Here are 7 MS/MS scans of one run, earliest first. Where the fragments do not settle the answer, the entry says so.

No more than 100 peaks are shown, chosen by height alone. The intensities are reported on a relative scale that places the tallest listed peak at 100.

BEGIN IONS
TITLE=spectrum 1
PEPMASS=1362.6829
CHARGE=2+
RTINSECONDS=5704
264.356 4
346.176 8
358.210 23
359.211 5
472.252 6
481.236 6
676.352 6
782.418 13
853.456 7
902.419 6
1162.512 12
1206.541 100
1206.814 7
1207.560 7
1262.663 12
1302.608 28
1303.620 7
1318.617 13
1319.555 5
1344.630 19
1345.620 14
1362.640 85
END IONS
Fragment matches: y4 = 358.210, y5 +N = 472.252, y9 = 782.418, y10 +A = 853.456, y15 = 1262.663, b3-H2O = 346.176, y4 M+1 = 359.211
Proposed peptide: LSYISNDANGAAVNAPPGSAAPAAANPGGK as its M+1 isotope (prob. 45%); else LSYISNDAN[+0.9840]GAAVNAPPGSAAPAAANPGGK (prob. 10%); else another sequence or form (prob. 45%)

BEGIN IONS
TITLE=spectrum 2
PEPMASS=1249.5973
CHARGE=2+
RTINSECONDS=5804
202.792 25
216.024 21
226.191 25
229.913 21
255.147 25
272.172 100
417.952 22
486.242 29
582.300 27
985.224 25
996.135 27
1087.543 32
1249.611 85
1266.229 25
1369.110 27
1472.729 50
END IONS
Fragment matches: y2 +PR = 272.172, y10 = 1087.543, y15 = 1472.729, y2-NH3 = 255.147
Proposed peptide: TEWATNAGGHGAGSLSAANLTEEPR as its M+1 isotope (prob. 55%); else another sequence or form (prob. 45%)

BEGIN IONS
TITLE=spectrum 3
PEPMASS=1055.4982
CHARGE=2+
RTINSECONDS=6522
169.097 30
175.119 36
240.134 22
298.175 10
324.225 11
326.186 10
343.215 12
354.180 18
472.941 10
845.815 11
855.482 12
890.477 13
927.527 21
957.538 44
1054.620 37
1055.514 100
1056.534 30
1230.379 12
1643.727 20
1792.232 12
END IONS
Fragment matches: y1 +R = 175.119, y3 +PA = 343.215, y16 = 1643.727, b2 +PA = 169.097, b3 +A = 240.134, b4 +N = 354.180, y3-NH3 = 326.186, int. LSP = 298.175
Proposed peptide: PAANLSGTGSC[+57.0215]FDTTSLSPAR (prob. 90%)

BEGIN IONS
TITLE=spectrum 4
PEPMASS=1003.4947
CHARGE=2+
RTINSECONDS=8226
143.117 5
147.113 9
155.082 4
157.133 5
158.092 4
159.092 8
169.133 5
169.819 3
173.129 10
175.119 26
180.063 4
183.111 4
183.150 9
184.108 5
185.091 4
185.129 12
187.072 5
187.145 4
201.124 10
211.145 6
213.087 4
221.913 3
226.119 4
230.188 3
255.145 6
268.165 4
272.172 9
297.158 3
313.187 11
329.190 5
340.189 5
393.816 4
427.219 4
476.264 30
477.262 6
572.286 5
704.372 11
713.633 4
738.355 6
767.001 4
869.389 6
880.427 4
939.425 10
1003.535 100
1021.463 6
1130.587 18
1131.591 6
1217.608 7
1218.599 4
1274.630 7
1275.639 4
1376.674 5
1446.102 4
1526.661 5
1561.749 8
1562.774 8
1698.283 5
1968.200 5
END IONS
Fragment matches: y1 +R = 175.119, y2 +P = 272.172, y3 +G = 329.190, y4 +F = 476.264, y6 +ID = 704.372, y10 = 1130.587, y11 +S = 1217.608, y12 +G = 1274.630, y15 +GET = 1561.749, b2 +LA = 185.129, b3 +Q = 313.187, y1-NH3 = 158.092, y2-NH3 = 255.145, a2 = 157.133, int. GP = 155.082, int. SP = 185.091, int. GE = 187.072, int. PTLD = 427.219, y10 M+1 = 1131.591, y12 M+1 = 1275.639
Proposed peptide: LAQMGETGSPTLDIDFGPR as its M+1 isotope (prob. 99%)

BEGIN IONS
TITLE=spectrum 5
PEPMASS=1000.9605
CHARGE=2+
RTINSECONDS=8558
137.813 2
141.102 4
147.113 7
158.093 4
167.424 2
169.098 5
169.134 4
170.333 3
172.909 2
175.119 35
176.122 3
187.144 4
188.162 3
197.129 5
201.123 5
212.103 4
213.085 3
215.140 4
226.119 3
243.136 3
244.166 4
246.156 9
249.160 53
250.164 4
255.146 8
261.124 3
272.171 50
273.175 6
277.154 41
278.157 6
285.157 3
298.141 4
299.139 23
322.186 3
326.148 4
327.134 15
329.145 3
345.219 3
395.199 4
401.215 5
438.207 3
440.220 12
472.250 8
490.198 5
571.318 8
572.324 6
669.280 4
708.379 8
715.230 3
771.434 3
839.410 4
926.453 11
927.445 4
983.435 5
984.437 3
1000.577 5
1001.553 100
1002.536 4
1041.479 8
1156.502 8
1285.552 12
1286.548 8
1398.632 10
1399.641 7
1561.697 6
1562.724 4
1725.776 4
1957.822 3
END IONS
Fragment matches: y1 +R = 175.119, y2 +P = 272.171, y3 +E = 401.215, y4 +A = 472.250, y5 +V = 571.318, y6 +H = 708.379, y8 +SM = 926.453, y9 +D = 1041.479, y10 +D = 1156.502, y11 +E = 1285.552, y12 +L = 1398.632, y13 +Y = 1561.697, b2 +LY = 277.154, b3 +Y = 440.220, y1-NH3 = 158.093, y2-NH3 = 255.146, a2 = 249.160, int. LE-CO = 215.140, int. LE = 243.136, int. AEP = 298.141, int. YY-CO = 299.139, int. YY = 327.134, int. YYY = 490.198, y1 M+1 = 176.122, a2 M+1 = 250.164, y2 M+1 = 273.175, b2 M+1 = 278.157, y5 M+1 = 572.324, y11 M+1 = 1286.548, y12 M+1 = 1399.641
Proposed peptide: LYYYLEDDSMHVAEPR (prob. 99%)

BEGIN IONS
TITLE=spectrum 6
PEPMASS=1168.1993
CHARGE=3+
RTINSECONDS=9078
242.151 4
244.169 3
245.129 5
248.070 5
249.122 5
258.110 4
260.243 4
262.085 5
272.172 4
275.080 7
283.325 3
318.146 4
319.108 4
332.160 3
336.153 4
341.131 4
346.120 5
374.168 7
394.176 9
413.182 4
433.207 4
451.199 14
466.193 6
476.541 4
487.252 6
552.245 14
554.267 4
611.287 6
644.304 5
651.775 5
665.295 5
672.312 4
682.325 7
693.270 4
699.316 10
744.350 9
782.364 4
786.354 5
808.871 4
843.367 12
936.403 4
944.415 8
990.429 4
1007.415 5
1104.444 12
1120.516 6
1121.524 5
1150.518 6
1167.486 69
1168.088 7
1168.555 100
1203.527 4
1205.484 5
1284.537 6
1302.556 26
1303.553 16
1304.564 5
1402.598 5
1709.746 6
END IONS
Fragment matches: y3 +C[+57.0215]SK = 394.176, y4 +G = 451.199, y5 +T = 552.245, y6 +F = 699.316, y7 +S = 786.354, y8 +G = 843.367, y9 +T = 944.415, y10 +C[+57.0215] = 1104.444, y11 +T = 1205.484, y12 +P = 1302.556, y12++ = 651.775, b3 +SPF = 332.160, b4 +T = 433.207, b9 = 936.403, b10 +A = 1007.415, b11 +I = 1120.516, y8-H2O++ = 413.182, y12-H2O = 1284.537, b7-H2O = 644.304, b12-H2O = 1203.527, int. PF = 245.129, int. SC[+57.0215] = 248.070, int. FT = 249.122, int. TC[+57.0215] = 262.085, int. NC[+57.0215] = 275.080, int. TFS-H2O = 318.146, int. C[+57.0215]TG = 319.108, int. TFS = 336.153, int. ANC[+57.0215] = 346.120, b11 M+1 = 1121.524, y12 M+1 = 1303.553, y12 M+2 = 1304.564
Proposed peptide: SPFTGTANC[+57.0215]AITFSC[+57.0215]GGTGLVVPTC[+57.0215]TGSFTGC[+57.0215]SK as its M+2 isotope (prob. 90%)

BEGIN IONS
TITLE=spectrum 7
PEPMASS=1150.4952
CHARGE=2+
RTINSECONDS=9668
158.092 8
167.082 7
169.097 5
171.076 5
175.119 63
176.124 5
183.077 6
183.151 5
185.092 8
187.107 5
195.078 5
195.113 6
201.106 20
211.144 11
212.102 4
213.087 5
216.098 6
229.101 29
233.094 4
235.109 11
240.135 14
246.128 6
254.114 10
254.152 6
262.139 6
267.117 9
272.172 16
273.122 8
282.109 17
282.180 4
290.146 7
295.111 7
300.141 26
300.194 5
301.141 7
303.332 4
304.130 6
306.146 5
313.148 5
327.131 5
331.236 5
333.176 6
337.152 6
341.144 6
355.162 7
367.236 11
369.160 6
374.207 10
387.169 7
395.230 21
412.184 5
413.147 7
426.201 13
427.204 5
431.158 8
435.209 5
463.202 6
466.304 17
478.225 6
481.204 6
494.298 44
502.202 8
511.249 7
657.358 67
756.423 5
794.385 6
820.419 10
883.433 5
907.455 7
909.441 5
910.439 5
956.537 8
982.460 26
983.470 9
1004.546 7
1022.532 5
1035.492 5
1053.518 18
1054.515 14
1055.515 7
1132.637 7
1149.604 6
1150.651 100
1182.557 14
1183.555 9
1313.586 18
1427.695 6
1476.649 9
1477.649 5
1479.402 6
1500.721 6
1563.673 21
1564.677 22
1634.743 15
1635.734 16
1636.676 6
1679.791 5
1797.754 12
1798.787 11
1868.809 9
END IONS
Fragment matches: y1 +R = 175.119, y2 +D = 290.146, y4 +TS = 478.225, y8 = 982.460, y9 +A = 1053.518, y10 +E = 1182.557, y11 +M = 1313.586, y12 +Y = 1476.649, y13 +S = 1563.673, y14 +A = 1634.743, y15 +Y = 1797.754, y16 +A = 1868.809, b4 = 431.158, b5 +A = 502.202, y1-NH3 = 158.092, y2-NH3 = 273.122, y9-H2O = 1035.492, b3-H2O = 282.109, b4-H2O = 413.147, int. APL = 282.180, int. AYA = 306.146, int. PLY = 374.207, int. SPMA = 387.169, int. PMAY = 463.202, y1 M+1 = 176.124, y8 M+1 = 983.470, y9 M+1 = 1054.515, y9 M+2 = 1055.515, y10 M+1 = 1183.555, y12 M+1 = 1477.649, y13 M+1 = 1564.677, y14 M+1 = 1635.734
Proposed peptide: DSPMAYASYMEAPLYMTSDR as its M+1 isotope (prob. 99%)

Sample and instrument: Sample: Chlamydomonas reinhardtii. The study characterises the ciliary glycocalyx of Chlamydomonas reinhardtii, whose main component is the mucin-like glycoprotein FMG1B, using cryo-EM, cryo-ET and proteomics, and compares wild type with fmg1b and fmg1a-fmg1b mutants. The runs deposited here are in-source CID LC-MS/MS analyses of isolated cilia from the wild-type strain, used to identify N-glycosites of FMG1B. Sample conditions: strain: M32; genotype: wild type; material: isolated cilia. The protease here was trypsin. Instrument: Q Exactive HF, HCD.